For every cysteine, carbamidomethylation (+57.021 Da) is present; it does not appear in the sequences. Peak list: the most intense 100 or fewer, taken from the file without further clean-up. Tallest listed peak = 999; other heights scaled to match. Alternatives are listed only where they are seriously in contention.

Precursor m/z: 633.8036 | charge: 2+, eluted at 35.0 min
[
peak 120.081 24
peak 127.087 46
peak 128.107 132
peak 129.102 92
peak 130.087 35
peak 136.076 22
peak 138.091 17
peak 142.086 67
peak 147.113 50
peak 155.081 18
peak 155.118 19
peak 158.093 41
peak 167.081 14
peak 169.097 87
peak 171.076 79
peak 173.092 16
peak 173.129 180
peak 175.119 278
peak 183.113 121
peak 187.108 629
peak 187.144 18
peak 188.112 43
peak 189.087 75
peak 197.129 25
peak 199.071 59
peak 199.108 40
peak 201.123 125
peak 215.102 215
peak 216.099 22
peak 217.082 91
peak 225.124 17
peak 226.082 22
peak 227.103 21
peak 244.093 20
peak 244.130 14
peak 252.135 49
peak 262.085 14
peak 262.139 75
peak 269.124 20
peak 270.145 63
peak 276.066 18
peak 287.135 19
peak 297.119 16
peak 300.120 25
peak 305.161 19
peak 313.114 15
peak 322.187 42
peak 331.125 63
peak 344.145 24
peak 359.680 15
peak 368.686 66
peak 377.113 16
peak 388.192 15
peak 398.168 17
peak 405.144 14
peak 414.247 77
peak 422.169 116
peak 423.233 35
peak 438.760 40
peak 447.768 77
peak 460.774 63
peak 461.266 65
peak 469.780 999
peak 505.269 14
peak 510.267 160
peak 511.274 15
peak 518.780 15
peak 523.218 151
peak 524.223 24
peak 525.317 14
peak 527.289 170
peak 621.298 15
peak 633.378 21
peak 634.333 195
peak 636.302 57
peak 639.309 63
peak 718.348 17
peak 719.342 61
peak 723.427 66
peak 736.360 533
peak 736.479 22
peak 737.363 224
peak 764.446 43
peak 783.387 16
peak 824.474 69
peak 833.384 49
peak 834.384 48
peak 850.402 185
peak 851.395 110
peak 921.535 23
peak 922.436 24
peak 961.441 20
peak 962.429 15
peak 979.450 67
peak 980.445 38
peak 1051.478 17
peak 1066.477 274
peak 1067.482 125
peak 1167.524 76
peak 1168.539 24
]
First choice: VTSENPESTFR
Estimated probability: 0.99
Other candidates: n/a
Mods: none; Formula: C53H83N15O21; Calculated mass: 1265.5888 Da; Error: +3.0 ppm; Matched intensity: 38%; From protein: Chaperone protein ClpB (clpB, Q73K92); Organism: Treponema denticola; Neutral mass: 1265.593 Da
Annotation: 175.12: y1, 322.19: y2, 423.23: y3, 510.27: y4, 639.31: y5, 736.36: y6, 368.69: y6++, 850.40: y7, 979.45: y8, 1066.48: y9, 1167.52: y10, 201.12: b2, 158.09: y1-NH3, 305.16: y2-NH3, 621.30: y5-H2O, 718.35: y6-H2O, 719.34: y6-NH3, 359.68: y6-H2O++, 833.38: y7-NH3, 961.44: y8-H2O, 962.43: y8-NH3, 183.11: b2-H2O, 270.15: b3-H2O, 173.13: a2, 313.11: int(SEN-H2O), 331.13: int(SEN), 120.08: imm F, 511.27: y4 13C, 737.36: y6 13C, 834.38: y7-NH3 13C, 1067.48: y9 13C

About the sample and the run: Source organism: Treponema denticola ATCC 35405. Recorded for this sample: strain: ATCC 35405. The digestion used trypsin. For these measurements the instrument was Q Exactive.